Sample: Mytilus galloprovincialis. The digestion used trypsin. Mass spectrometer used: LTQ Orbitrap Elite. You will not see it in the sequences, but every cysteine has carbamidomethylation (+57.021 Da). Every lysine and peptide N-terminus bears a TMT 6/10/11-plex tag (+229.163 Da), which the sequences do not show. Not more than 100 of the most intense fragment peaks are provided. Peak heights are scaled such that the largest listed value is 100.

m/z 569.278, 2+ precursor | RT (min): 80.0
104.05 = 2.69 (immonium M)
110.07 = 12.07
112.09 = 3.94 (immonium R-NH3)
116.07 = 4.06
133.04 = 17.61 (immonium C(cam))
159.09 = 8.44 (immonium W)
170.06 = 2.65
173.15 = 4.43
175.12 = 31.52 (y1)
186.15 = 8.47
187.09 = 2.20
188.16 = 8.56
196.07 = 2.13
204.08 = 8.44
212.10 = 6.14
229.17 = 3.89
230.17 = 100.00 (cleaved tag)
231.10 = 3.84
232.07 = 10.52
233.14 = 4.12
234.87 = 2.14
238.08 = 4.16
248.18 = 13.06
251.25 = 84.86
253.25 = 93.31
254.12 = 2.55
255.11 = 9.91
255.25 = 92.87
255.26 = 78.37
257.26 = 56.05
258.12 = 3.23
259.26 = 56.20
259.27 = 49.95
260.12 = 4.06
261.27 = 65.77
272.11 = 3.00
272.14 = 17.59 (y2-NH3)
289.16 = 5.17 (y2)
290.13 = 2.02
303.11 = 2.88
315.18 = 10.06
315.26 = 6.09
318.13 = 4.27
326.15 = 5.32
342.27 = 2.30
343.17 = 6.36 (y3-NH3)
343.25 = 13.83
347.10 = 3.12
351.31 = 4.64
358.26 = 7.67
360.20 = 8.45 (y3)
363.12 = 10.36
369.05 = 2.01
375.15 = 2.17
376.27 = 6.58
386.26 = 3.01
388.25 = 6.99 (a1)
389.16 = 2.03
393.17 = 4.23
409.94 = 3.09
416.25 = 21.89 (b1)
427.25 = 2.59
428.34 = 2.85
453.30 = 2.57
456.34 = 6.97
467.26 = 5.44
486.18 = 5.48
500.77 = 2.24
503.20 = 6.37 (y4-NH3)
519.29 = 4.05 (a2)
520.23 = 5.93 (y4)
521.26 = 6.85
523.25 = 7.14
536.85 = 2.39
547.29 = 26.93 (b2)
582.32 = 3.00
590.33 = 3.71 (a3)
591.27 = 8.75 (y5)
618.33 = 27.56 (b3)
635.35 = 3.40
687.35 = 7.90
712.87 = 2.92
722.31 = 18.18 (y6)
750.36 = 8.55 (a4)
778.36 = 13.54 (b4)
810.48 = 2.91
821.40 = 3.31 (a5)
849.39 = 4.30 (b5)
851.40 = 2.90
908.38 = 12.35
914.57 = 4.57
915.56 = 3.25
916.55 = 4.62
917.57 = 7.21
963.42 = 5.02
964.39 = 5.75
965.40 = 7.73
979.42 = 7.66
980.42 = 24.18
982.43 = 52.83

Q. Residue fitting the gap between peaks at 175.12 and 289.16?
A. The residue mass of asparagine (N) is 114.04, which matches the gap of 114.04.

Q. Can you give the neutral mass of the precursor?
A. Computed: 1136.541 Da. Method: (m/z − 1.00728) × 2.

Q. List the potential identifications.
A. WMACANR 0.99